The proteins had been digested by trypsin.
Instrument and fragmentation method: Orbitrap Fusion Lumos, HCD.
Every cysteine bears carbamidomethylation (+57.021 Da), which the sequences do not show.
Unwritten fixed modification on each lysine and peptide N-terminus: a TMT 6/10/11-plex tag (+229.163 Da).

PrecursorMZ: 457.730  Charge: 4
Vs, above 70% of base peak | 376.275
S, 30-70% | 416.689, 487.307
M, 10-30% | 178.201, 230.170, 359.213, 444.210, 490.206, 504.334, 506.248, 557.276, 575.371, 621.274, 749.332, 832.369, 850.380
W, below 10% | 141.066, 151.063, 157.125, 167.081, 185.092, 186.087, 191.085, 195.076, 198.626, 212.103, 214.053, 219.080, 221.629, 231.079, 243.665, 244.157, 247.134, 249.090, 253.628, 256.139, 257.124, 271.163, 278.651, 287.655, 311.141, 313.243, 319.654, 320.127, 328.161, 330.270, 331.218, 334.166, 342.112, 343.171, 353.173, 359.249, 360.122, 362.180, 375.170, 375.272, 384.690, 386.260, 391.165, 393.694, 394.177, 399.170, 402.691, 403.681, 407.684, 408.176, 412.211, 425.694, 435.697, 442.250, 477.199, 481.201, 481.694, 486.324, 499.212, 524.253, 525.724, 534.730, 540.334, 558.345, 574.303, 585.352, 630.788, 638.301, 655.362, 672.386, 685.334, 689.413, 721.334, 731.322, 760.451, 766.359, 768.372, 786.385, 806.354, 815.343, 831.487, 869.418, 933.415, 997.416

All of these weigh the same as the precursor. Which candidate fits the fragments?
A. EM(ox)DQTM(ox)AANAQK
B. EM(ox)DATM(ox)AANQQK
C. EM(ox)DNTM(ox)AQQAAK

Choose A, EM(ox)DQTM(ox)AANAQK.

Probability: 0.99
Fragment assignments:
186.087: int(AN)
191.085: int(M(ox)A-CO)
219.080: int(M(ox)A)
230.170: intact tag
231.079: int(TM(ox)-H2O)
244.157: y2-NH3²⁺
249.090: int(TM(ox))
257.124: int(AAN)
320.127: int(TM(ox)A)
328.161: int(AANA)
331.218: a1
359.213: b1
359.249: y1-NH3
376.275: y1
391.165: int(TM(ox)AA)
442.250: b2-CH4SO
486.324: y2-H2O
487.307: y2-NH3
504.334: y2
506.248: b2
557.276: b3-CH4SO
558.345: y3-NH3
575.371: y3
621.274: b3
672.386: y4-NH3
685.334: b4-CH4SO
689.413: y4
721.334: a4
731.322: b4-H2O
749.332: b4
760.451: y5
786.385: b5-CH4SO
831.487: y6
832.369: b5-H2O
850.380: b5
933.415: b6-CH4SO
997.416: b6